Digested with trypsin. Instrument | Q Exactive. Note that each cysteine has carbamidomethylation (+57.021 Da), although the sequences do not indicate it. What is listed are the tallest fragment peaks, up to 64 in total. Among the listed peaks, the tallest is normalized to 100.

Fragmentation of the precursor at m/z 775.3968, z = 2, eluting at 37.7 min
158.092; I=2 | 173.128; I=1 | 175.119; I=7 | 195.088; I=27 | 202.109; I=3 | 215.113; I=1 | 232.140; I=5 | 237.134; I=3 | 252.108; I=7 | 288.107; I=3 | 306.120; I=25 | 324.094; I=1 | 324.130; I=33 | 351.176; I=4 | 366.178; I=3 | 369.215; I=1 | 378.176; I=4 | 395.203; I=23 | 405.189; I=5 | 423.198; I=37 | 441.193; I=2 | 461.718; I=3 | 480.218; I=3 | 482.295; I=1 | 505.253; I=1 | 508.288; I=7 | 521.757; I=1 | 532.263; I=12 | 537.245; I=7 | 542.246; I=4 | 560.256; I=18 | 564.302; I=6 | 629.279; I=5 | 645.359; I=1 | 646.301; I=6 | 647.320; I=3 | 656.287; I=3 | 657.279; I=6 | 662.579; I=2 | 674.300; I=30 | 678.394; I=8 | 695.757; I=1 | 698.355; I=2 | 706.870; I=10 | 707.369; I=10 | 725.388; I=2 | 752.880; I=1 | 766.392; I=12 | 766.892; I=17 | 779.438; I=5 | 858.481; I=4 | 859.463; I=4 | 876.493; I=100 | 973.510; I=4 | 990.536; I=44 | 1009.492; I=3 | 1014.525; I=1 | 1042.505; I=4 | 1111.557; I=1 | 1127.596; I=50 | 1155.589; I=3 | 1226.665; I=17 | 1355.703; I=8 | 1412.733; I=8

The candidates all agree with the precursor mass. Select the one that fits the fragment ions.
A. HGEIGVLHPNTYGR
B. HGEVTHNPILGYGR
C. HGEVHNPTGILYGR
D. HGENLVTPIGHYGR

HGEVHNPTGILYGR, labeled C. Match counts for b and y ions: 11 for A, 14 for B, 22 for C and 11 for D.

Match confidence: 0.99
Peaks accounted for: 158.09 = y1-NH3+ | 175.12 = y1+ | 195.09 = b2+ | 215.11 = y2-NH3+ | 232.14 = y2+ | 237.13 = int(VH) | 252.11 = int(HN) | 306.12 = b3-H2O+ | 324.13 = b3+ | 351.18 = int(VHN) | 366.18 = int(EVH) | 369.22 = int(PTGI) | 378.18 = y3-NH3+ | 395.20 = y3+ | 405.19 = b4-H2O+ | 423.20 = b4+ | 480.22 = int(EVHN) | 482.30 = int(PTGIL) | 508.29 = y4+ | 521.76 = b10++ | 532.26 = a5+ | 542.25 = b5-H2O+ | 560.26 = b5+ | 564.30 = y10++ | 645.36 = int(PTGILY) | 646.30 = a6+ | 656.29 = b6-H2O+ | 657.28 = b6-NH3+ | 674.30 = b6+ | 678.39 = y6+ | 698.36 = y13-NH3++ | 706.87 = y13++ | 707.37 = y13++ iso1 | 766.39 = parent-H2O++ | 766.89 = parent-H2O++ iso1 | 779.44 = y7+ | 858.48 = y8-H2O+ | 859.46 = y8-NH3+ | 876.49 = y8+ | 973.51 = y9-NH3+ | 990.54 = y9+ | 1014.53 = a10+ | 1042.51 = b10+ | 1127.60 = y10+ | 1155.59 = b11+ | 1226.67 = y11+ | 1355.70 = y12+ | 1412.73 = y13+